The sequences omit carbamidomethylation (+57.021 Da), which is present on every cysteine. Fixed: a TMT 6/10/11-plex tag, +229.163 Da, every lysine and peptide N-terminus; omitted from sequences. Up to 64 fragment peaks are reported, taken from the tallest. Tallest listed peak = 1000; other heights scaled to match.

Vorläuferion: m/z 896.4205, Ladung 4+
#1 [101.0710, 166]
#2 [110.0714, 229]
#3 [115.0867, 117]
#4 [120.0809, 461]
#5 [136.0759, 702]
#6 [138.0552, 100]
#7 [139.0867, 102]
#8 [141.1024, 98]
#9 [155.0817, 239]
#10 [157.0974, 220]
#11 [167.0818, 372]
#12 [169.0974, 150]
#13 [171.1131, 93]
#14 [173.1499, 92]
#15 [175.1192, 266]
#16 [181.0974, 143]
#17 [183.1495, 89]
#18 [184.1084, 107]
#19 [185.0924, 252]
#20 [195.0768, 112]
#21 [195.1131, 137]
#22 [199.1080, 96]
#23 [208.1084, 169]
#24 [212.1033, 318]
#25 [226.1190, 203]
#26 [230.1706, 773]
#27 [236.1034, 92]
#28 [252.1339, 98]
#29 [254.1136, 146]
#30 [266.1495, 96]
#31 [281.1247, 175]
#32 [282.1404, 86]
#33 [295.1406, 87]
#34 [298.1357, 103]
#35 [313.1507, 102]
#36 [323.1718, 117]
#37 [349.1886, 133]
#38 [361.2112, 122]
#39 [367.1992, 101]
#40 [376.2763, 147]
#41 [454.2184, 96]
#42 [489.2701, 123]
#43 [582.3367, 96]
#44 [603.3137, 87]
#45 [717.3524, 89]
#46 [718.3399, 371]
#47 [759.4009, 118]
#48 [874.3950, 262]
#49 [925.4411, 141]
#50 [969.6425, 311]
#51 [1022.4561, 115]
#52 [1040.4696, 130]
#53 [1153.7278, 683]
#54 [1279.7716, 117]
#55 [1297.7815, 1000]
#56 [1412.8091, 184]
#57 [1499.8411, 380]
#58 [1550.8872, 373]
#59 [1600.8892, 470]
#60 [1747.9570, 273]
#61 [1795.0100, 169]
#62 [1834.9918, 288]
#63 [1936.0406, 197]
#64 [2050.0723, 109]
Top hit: MQNN[+0.9840]S[+79.9663]S[+79.9663]PSISPNTSFTSDGSPSPLGGIKR (good)
Modifications: deamidation on N4, phosphorylation on S5 and phosphorylation on S6 | Calculated monoisotopic mass: 3581.6516 Da | Source protein: 5'-3' exoribonuclease 2 (XRN2, Q9H0D6) | Residues: 466-494 | Order not shown by the fragments: S5-P11, G19-S20, P21-S22, P23-K28
Explained peaks: 1297.7815 y11, 230.1706 whole tag, 1153.7278 y9, 1600.8892 y14, 120.0809 F immonium, 1499.8411 y13, 167.0818 PS-H2O internal, 718.3399 b4, 212.1033 PN internal, 969.6425 y7, 1834.9918 y16, 1747.9570 y15, 175.1192 y1, 185.0924 PS internal, 157.0974 PS-CO internal, 1936.0406 y17, 1412.8091 y12, 101.0710 Q immonium, 489.2701 b2, 361.2112 b1, 1279.7716 y11-H2O, 2050.0723 y18, 184.1084 PN-CO internal, 313.1507 PNT internal, 171.1131 LG internal, 295.1406 PNT-H2O internal, 603.3137 b3

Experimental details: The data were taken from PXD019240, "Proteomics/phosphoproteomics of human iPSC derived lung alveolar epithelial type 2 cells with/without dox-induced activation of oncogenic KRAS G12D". The sample derives from Homo sapiens. Protein digestion was performed with trypsin. Data acquired on Q Exactive HF-X. Fragment peaks have been charge-reduced to 1+ wherever their charge could be determined.